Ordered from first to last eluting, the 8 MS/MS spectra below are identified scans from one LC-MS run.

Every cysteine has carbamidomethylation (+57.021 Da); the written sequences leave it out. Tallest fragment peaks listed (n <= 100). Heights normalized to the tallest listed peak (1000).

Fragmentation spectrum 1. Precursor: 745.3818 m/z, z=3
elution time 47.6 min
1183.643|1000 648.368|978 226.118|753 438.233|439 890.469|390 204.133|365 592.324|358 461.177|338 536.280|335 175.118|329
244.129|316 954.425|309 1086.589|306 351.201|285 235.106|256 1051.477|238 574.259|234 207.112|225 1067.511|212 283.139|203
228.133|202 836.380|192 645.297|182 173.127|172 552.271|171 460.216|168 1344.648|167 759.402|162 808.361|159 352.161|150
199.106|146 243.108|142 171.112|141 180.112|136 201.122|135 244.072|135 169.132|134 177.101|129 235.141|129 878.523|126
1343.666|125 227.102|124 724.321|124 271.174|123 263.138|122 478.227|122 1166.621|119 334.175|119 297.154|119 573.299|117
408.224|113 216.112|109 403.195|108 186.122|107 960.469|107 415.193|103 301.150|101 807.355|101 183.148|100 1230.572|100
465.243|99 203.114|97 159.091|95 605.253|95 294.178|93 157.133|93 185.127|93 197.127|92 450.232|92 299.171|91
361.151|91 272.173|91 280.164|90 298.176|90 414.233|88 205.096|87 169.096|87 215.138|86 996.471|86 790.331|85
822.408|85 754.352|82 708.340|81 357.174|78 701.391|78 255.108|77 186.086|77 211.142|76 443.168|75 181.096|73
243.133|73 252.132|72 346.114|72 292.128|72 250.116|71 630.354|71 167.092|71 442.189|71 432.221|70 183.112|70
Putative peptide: GSVYALGDKCPPVNQPLSFGK
Confidence: 0.99
Bonds covered: 11 of 20; Protein: Rieske domain-containing protein (PTTT1_LOCUS2448, A0A8J9X0V7); Order not fixed by the main ion series: G1-V3, Y4-A5, G7-K9, P12-V13, N14-Q15, P16-L17, G20-K21
Interpreted peaks: 157.133 [internal-AL-CO] | 169.132 [internal-PV-CO] | 171.112 [internal-LG] | 173.127 [internal-LS-CO] | 177.101 [internal-FG-CO] | 183.112 [internal-LS-H2O] | 183.148 [internal-PL-CO] | 185.127 [internal-AL] | 186.122 [y2-H2O+] | 197.127 [internal-PV] | 201.122 [internal-LS] | 204.133 [y2+] | 205.096 [internal-FG] | 207.112 [internal-YA-CO] | 211.142 [internal-PL] | 226.118 [b3-H2O+] | 235.106 [internal-YA] | 235.141 [internal-VY-CO] | 243.108 [internal-NQ] | 244.129 [b3+] | 263.138 [internal-VY] | 280.164 [internal-PLS-H2O] | 292.128 [internal-SFG] | 294.178 [internal-PPV] | 298.176 [internal-PLS] | 301.150 [internal-GDK] | 334.175 [y3-NH3+] | 351.201 [y3+] | 357.174 [internal-ALGD] | 408.224 [internal-PPVN] | 414.233 [internal-LGDK] | 438.233 [y4+] | 450.232 [a5+] | 460.216 [b5-H2O+] | 461.177 [internal-GDKC] | 478.227 [b5+] | 536.280 [internal-PPVNQ] | 573.299 [b6-H2O+] | 592.324 [y11++] | 630.354 [y6-H2O+] | 648.368 [y6+] | 759.402 [y7-NH3+] | 822.408 [y15++] | 890.469 [y8+] | 1051.477 [b10+] | 1086.589 [y10+] | 1166.621 [y11-NH3+] | 1183.643 [y11+] | 1343.666 [y12+] | 1344.648 [b13+]

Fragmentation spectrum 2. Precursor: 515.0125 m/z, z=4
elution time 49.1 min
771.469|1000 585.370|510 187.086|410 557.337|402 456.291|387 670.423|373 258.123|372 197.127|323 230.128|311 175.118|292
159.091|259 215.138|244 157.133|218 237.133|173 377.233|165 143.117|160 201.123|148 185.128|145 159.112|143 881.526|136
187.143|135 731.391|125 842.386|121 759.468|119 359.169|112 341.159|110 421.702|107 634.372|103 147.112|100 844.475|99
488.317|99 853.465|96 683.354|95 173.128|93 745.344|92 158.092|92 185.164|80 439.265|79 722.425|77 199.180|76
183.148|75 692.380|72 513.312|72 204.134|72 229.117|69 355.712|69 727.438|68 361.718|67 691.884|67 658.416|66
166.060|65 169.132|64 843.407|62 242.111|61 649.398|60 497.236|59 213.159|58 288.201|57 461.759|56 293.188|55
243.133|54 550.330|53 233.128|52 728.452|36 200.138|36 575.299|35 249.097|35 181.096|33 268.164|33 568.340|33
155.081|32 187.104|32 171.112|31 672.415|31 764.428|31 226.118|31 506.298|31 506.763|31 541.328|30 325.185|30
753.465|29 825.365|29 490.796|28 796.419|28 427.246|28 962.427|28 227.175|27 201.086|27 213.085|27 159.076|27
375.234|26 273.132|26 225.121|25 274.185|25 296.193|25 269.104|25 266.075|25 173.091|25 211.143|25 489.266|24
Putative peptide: ELAQHYSEFVMHPISLR
Confidence: 0.99
Bonds covered: 8 of 16; Protein: Heat shock protein 90 (PTTT1_LOCUS36965, A0A8J9SS28); Order not fixed by the main ion series: E1-L2, A3-V10
Interpreted peaks: 158.092 [y1-NH3+] | 175.118 [y1+] | 215.138 [a2+] | 225.121 [b2-H2O+] | 243.133 [b2+] | 288.201 [y2+] | 293.188 [y5++] | 361.718 [y6++] | 375.234 [y3+] | 488.317 [y4+] | 568.340 [y5-NH3+] | 585.370 [y5+] | 722.425 [y6+] | 853.465 [y7+]

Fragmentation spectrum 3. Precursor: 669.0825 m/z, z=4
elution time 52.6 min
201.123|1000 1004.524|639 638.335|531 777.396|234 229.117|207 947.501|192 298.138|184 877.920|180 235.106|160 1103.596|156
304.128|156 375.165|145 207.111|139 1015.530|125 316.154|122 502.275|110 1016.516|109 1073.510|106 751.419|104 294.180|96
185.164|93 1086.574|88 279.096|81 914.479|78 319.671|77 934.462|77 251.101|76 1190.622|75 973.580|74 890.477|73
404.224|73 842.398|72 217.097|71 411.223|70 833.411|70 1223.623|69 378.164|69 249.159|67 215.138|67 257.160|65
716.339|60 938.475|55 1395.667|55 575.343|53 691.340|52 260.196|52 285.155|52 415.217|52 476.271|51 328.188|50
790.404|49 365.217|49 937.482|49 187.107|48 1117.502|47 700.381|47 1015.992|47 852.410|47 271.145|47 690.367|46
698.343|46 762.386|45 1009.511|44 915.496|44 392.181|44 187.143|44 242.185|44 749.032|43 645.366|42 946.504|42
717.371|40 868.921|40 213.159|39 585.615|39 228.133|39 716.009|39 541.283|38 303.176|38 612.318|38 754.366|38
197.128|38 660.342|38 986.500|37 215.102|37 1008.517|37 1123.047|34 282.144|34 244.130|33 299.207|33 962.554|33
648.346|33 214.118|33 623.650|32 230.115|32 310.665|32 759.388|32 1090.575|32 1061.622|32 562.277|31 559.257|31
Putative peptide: DISLVDYIACKGDHATYLPHTAGR
Confidence: 0.99
Bonds covered: 19 of 23; Protein: Small ribosomal subunit protein uS7 domain-containing protein (PHATRDRAFT_29097, B7G544); Order not fixed by the main ion series: D1-I2, G12-D13, A22-R24
Interpreted peaks: 185.164 [internal-LV-CO] | 187.107 [internal-VD-CO] | 201.123 [a2+] | 213.159 [internal-LV] | 215.102 [internal-VD] | 229.117 [b2+] | 230.115 [internal-TAG] | 251.101 [internal-DY-CO] | 271.145 [y5++] | 279.096 [internal-DY] | 298.138 [b3-H2O+] | 303.176 [y3+] | 310.665 [y6-H2O++] | 316.154 [b3+] | 319.671 [y6++] | 328.188 [internal-LVD] | 378.164 [internal-VDY] | 392.181 [internal-DYI] | 404.224 [y4+] | 411.223 [b4-H2O+] | 415.217 [internal-SLVD] | 541.283 [y5+] | 585.615 [y16+++] | 612.318 [y11++] | 638.335 [y6+] | 698.343 [y13++] | 716.009 [y19+++] | 716.339 [y19+++ isotope] | 749.032 [y20+++] | 751.419 [y7+] | 762.386 [y14++] | 842.398 [y15++] | 868.921 [y16-H2O++] | 877.920 [y16++] | 914.479 [y8+] | 934.462 [y17++] | 1015.530 [y9+] | 1015.992 [y18++] | 1073.510 [y19++] | 1086.574 [y10+] | 1123.047 [y20++] | 1223.623 [y11+] | 1395.667 [y13+]

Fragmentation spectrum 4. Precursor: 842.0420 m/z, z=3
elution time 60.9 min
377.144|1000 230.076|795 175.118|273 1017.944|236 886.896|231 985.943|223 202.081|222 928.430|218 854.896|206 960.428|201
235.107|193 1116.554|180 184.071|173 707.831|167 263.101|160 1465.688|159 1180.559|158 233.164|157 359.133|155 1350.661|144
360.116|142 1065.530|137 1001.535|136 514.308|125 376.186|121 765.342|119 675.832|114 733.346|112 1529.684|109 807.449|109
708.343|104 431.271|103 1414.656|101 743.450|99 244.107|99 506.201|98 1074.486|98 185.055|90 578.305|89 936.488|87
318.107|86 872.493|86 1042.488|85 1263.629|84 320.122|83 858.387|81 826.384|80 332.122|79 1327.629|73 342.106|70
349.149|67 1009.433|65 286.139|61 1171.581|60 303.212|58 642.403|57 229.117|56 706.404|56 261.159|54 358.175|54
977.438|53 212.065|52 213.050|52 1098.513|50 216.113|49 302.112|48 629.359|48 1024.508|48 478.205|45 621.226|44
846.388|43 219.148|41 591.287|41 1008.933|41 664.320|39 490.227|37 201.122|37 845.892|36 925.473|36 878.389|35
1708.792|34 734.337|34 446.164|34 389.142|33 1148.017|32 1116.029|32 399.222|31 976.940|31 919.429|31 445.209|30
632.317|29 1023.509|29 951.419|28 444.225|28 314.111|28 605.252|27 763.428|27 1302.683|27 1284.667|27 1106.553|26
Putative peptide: NDFIDFGWDSFDEETKM[Oxidation]QKR
Confidence: 0.99
Bonds covered: 18 of 19; Order not fixed by the main ion series: N1-D2
Interpreted peaks: 175.118 [y1+] | 201.122 [internal-ID-CO] | 202.081 [a2+] | 212.065 [b2-H2O+] | 213.050 [b2-NH3+] | 216.113 [internal-GW-CO] | 229.117 [internal-ID] | 230.076 [b2+] | 233.164 [internal-FI-CO] | 235.107 [internal-SF] | 244.107 [internal-GW] | 261.159 [internal-FI] | 263.101 [internal-DF] | 302.112 [internal-WD] | 303.212 [y2+] | 320.122 [internal-DFG] | 349.149 [a3+] | 359.133 [b3-H2O+] | 360.116 [b3-NH3+] | 376.186 [internal-DFI] | 377.144 [b3+] | 389.142 [internal-WDS] | 431.271 [y3+] | 446.164 [internal-GWDS] | 490.227 [b4+] | 506.201 [internal-DFGW] | 514.308 [y4-CH4SO+] | 578.305 [y4+] | 605.252 [b5+] | 632.317 [y10-CH4SO++] | 642.403 [y5-CH4SO+] | 664.320 [y10++] | 675.832 [y11-CH4SO++] | 706.404 [y5+] | 707.831 [y11++] | 733.346 [y12-CH4SO++] | 743.450 [y6-CH4SO+] | 765.342 [y12++] | 807.449 [y6+] | 826.384 [y13-CH4SO++] | 854.896 [y14-CH4SO++] | 858.387 [y13++] | 872.493 [y7-CH4SO+] | 878.389 [y14-NH3++] | 886.896 [y14++] | 928.430 [y15-CH4SO++] | 936.488 [y7+] | 951.419 [y15-H2O++] | 960.428 [y15++] | 985.943 [y16-CH4SO++] | 1001.535 [y8-CH4SO+] | 1008.933 [y16-H2O++] | 1009.433 [y16-NH3++] | 1017.944 [y16++] | 1042.488 [y17-CH4SO++] | 1065.530 [y8+] | 1074.486 [y17++] | 1116.554 [y9-CH4SO+] | 1148.017 [y18++] | 1180.559 [y9+] | 1263.629 [y10-CH4SO+] | 1327.629 [y10+] | 1350.661 [y11-CH4SO+] | 1414.656 [y11+] | 1465.688 [y12-CH4SO+] | 1529.684 [y12+] | 1708.792 [y14-CH4SO+]

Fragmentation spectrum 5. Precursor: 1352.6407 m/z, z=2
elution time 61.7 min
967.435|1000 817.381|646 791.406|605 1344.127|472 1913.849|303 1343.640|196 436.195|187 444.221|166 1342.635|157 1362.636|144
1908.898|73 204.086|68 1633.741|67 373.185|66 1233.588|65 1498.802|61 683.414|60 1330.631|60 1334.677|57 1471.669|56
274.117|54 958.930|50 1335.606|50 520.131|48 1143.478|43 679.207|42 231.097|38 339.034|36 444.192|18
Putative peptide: SWVAVLDANDRDEQAQDLLETCR
Confidence: 0.90
Bonds covered: 9 of 22; Protein: Uncharacterized protein (PTTT1_LOCUS22169, A0A8J9X2B5); Order not fixed by the main ion series: S1-W2, V5-D7, A8-D10, R11-D12, Q14-D17, L18-E20, T21-R23
Interpreted peaks: 231.097 [internal-ET] | 274.117 [b2+] | 373.185 [b3+] | 436.195 [y3+] | 444.221 [b4+] | 791.406 [y6+] | 817.381 [y13++] | 958.930 [y16-NH3++] | 967.435 [y16++] | 1233.588 [y10+] | 1342.635 [b12+] | 1343.640 [p-H2O++] | 1344.127 [p-NH3++] | 1362.636 [y11+] | 1471.669 [b13+] | 1633.741 [y13+] | 1913.849 [b17+]

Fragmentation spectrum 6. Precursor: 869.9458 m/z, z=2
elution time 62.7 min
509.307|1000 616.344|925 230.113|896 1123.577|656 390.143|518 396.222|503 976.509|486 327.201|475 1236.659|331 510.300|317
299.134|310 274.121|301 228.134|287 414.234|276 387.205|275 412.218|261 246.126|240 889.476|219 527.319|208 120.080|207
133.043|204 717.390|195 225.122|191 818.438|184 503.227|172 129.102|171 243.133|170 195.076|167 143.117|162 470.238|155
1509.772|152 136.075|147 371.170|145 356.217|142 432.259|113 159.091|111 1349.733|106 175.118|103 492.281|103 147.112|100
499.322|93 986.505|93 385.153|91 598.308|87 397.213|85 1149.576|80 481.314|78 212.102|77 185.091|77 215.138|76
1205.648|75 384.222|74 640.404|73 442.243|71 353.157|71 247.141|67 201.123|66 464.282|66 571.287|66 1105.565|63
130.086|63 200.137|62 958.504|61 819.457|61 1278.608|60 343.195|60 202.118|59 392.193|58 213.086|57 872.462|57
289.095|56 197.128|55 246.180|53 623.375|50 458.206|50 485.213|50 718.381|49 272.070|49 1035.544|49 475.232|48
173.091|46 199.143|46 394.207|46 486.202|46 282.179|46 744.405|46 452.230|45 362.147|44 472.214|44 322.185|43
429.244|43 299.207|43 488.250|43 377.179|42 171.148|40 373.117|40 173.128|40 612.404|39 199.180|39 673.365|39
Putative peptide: TQCLLFSATTPSWVK
Confidence: 0.99
Bonds covered: 12 of 14; Protein: RNA helicase (PHATRDRAFT_27821, B7G0R3); Order not fixed by the main ion series: T1-Q2, P11-S12
Interpreted peaks: 120.080 [Imm-F] | 129.102 [y1-H2O+] | 130.086 [y1-NH3+] | 133.043 [Imm-C(cam)] | 147.112 [y1+] | 159.091 [Imm-W] | 173.091 [internal-AT] | 185.091 [internal-PS] | 202.118 [a2+] | 212.102 [b2-H2O+] | 213.086 [b2-NH3+] | 230.113 [b2+] | 246.126 [internal-CL-CO] | 246.180 [y2+] | 274.121 [internal-CL] | 289.095 [internal-QC] | 353.157 [internal-PSW-H2O] | 362.147 [a3+] | 371.170 [internal-PSW] | 373.117 [b3-NH3+] | 387.205 [internal-CLL] | 390.143 [b3+] | 432.259 [y3+] | 470.238 [internal-PSWV] | 472.214 [internal-TPSW] | 475.232 [a4+] | 485.213 [b4-H2O+] | 486.202 [b4-NH3+] | 503.227 [b4+] | 616.344 [y5+] | 717.390 [y6+] | 818.438 [y7+] | 889.476 [y8+] | 958.504 [y9-H2O+] | 976.509 [y9+] | 1105.565 [y10-H2O+] | 1123.577 [y10+] | 1236.659 [y11+] | 1349.733 [y12+] | 1509.772 [y13+]

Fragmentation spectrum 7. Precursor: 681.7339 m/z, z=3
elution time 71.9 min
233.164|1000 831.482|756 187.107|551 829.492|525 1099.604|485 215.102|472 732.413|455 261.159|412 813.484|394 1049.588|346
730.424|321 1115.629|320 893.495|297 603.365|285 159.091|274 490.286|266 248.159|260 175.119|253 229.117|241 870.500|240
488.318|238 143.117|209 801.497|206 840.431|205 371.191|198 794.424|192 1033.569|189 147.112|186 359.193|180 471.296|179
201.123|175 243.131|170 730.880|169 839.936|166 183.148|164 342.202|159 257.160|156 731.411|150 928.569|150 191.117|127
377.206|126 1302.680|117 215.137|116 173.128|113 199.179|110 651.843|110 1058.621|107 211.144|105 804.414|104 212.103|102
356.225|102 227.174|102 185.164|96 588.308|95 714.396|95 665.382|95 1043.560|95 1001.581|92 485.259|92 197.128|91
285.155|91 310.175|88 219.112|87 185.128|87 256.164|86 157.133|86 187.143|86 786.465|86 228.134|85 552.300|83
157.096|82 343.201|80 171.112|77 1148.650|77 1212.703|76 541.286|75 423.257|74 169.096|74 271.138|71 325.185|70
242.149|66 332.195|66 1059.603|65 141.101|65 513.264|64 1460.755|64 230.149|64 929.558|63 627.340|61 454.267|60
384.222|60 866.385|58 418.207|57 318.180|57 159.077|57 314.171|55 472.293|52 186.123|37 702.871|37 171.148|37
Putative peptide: KIGIFGGGVVGGGIVEILETK
Confidence: 0.99
Bonds covered: 13 of 20; Protein: Homoserine dehydrogenase (PTTT1_LOCUS54765, A0A8J9TFZ9); Order not fixed by the main ion series: K1-G6, G13-I14
Interpreted peaks: 141.101 [b3-H2O++] | 147.112 [y1+] | 228.134 [internal-GGI] | 230.149 [y2-H2O+] | 248.159 [y2+] | 256.164 [internal-GVV] | 271.138 [internal-GGGV] | 285.155 [internal-GGGI] | 318.180 [internal-GIF] | 342.202 [internal-IVE] | 359.193 [y3-H2O+] | 377.206 [y3+] | 485.259 [internal-EILE] | 490.286 [y4+] | 603.365 [y5+] | 714.396 [y15++] | 730.424 [b8+] | 732.413 [y6+] | 801.497 [a9+] | 813.484 [y7-H2O+] | 829.492 [b9+] | 831.482 [y7+] | 928.569 [b10+] | 1001.581 [y9+] | 1058.621 [y10+] | 1115.629 [y11+] | 1212.703 [b14+]

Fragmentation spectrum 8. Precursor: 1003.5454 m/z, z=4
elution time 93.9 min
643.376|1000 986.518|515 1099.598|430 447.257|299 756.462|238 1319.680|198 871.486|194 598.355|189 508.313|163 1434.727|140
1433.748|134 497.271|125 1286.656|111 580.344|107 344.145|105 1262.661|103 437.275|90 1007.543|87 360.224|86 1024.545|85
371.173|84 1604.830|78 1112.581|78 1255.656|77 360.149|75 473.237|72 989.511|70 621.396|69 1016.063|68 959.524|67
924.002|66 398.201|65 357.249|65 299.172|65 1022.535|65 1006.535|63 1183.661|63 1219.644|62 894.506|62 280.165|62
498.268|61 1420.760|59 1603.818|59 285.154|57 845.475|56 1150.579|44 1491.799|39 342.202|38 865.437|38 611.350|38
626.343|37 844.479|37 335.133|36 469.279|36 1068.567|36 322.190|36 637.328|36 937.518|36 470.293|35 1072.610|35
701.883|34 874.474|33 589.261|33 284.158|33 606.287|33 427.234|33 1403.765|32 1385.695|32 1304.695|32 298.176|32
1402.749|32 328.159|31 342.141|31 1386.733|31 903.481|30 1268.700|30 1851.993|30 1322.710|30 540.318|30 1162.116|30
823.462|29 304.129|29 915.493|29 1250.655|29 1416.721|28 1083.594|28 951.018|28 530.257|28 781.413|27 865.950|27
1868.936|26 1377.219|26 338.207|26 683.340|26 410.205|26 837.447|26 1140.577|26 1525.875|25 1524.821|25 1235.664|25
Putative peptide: EVLKQPQNSPLSVAQQVALIYTGINGYLDDLPVSNVK
Confidence: 0.99
Bonds covered: 24 of 36; Protein: ATP synthase subunit alpha, chloroplastic (atpA, A0T0F1); Order not fixed by the main ion series: E1-L3, P6-Q7, P10-V13, Y21-T22, G23-I24, P32-V33, N35-K37
Interpreted peaks: 280.165 [internal-SPL-H2O] | 284.158 [internal-PVS] | 285.154 [internal-GIN] | 298.176 [internal-SPL] | 299.172 [internal-VAQ] | 322.190 [y6++] | 328.159 [internal-AQQ] | 335.133 [internal-NGY] | 342.202 [b3+] | 344.145 [internal-LDD] | 360.224 [y3+] | 398.201 [internal-PVSN] | 427.234 [y8-H2O++] | 447.257 [y4+] | 470.293 [b4+] | 497.271 [internal-PVSNV] | 580.344 [b5-H2O+] | 598.355 [b5+] | 626.343 [y6-NH3+] | 637.328 [internal-PQNSPL] | 643.376 [y6+] | 701.883 [b13-H2O++] | 756.462 [y7+] | 823.462 [b7+] | 865.950 [b16-NH3++] | 871.486 [y8+] | 874.474 [b16++] | 915.493 [b17-NH3++] | 924.002 [b17++] | 937.518 [b8+] | 951.018 [b18-NH3++] | 959.524 [b18++] | 986.518 [y9+] | 1006.535 [b9-H2O+] | 1007.543 [b19-NH3++] | 1016.063 [b19++] | 1024.545 [b9+] | 1072.610 [b20++] | 1099.598 [y10+] | 1262.661 [y11+] | 1304.695 [b12-NH3+] | 1319.680 [y12+] | 1402.749 [b13-H2O+] | 1403.765 [b13-NH3+] | 1416.721 [y13-NH3+] | 1420.760 [b13+] | 1433.748 [y13+] | 1491.799 [b14+] | 1603.818 [y15+] | 1604.830 [y15+ isotope]

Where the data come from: Sample organism: Phaeodactylum tricornutum. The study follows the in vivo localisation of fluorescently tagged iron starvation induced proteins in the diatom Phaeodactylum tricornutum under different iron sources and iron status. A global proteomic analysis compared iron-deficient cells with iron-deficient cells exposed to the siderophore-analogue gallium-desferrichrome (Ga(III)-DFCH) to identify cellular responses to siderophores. The sample: material: cells. Cleavage enzyme: trypsin. Acquired on Q Exactive Plus.